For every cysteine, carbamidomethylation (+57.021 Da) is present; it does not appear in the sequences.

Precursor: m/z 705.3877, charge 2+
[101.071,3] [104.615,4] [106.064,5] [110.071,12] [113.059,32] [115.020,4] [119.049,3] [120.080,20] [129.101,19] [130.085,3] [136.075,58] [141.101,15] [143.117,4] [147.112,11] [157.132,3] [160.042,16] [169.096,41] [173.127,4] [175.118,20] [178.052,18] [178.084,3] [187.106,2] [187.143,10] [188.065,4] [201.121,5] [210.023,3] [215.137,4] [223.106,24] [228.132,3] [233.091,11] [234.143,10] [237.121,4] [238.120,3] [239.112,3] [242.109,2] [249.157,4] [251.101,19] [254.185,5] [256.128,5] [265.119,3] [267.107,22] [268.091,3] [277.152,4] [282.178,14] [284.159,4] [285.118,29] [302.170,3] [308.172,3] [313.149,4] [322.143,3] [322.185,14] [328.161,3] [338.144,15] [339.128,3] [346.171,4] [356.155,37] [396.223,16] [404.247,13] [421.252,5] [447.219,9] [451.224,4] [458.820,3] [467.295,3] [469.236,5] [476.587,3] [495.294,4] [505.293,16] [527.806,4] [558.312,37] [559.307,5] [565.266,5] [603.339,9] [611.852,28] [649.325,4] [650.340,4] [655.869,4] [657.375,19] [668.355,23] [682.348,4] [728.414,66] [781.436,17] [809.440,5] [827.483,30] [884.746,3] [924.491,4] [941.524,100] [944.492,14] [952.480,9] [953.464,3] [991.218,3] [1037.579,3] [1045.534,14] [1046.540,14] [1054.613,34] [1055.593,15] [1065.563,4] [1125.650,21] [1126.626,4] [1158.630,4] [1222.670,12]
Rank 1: (+43.01)-GSPAINVAVHVFR
P(correct): 0.70
Observed mass: 1408.761 Da
Matched peaks:
- y1, 175.118
- y2, 322.185
- y3, 421.252
- y4, 558.312
- y5, 657.375
- y6, 728.414
- y7, 827.483
- y8, 941.524
- y9, 1054.613
- y9(2+), 527.806
- y10, 1125.650
- y11(2+), 611.852
- b2, 188.065
- b3, 285.118
- b4, 356.155
- b5, 469.236
- b7, 682.348
- y8-17, 924.491
- y9-17, 1037.579
- y11-17(2+), 603.339
- b3-18, 267.107
- b4-18, 338.144
- b5-18, 451.224
- b6-18, 565.266
- a4, 328.161
- PA-28 internal, 141.101
- PA internal, 169.096
- IN internal, 228.132
- SPA internal, 256.128
- PAI internal, 282.178
- AVH internal, 308.172
- PAIN internal, 396.223
- imm(H), 110.071
- imm(F), 120.080

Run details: Species of origin: Homo sapiens. Peptides were generated by digestion with trypsin. Instrument: Q Exactive, HCD.